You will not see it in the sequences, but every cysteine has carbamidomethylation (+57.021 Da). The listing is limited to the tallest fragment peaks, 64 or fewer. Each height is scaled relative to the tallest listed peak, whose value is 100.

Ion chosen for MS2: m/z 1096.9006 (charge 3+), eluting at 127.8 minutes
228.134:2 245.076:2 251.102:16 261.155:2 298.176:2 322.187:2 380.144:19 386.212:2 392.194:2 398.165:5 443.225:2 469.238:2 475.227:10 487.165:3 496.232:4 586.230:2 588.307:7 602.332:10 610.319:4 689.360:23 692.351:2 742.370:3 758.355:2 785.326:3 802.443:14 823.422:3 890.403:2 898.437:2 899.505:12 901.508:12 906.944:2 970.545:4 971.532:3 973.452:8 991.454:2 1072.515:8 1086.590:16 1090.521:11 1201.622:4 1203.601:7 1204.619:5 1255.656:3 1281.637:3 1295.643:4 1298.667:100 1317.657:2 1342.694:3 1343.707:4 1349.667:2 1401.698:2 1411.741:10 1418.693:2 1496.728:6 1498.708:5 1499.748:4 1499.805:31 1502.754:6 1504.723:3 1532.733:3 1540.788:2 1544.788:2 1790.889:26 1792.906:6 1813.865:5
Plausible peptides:
1. AHIEHSTNTVINTNITTVSGEVAPISPLMNK, 99%
Modified residues: none; Elemental formula: C141H234N40O48S; Explained intensity: 51%; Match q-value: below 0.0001; From protein: Arp2/3 complex 34 kDa subunit (G4VMP1); Position in protein: 283-313; Precursor neutral mass: 3287.680 Da; Order not fixed by the main ion series: A1-H2, E4-N8, T16-V18, G20-V22, P27-L28, N30-K31
Annotation: 228.134 [int. IN] | 261.155 [y2] | 298.176 [int. PIS] | 322.187 [b3] | 392.194 [y3] | 443.225 [int. INTN] | 496.232 [b9²⁺] | 602.332 [y5] | 689.360 [y6] | 758.355 [b7-H2O] | 802.443 [y7] | 823.422 [b15²⁺] | 890.403 [b8] | 899.505 [y8] | 970.545 [y9] | 973.452 [b9-H2O] | 991.454 [b9] | 1072.515 [b10-H2O] | 1090.521 [b10] | 1203.601 [b11] | 1255.656 [y12] | 1298.667 [y25-H2O²⁺] | 1317.657 [b12] | 1342.694 [y13] | 1343.707 [y13 M+1] | 1418.693 [b13] | 1532.733 [b14] | 1540.788 [y29²⁺]

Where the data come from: Sample: Schistosoma mansoni. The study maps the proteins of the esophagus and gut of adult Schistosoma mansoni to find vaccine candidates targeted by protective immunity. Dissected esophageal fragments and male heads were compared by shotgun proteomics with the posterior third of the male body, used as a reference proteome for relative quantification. Sample details: material: male head; time: adult, 45 days after mouse infection; sex: male. Proteins were subjected to digestion with trypsin.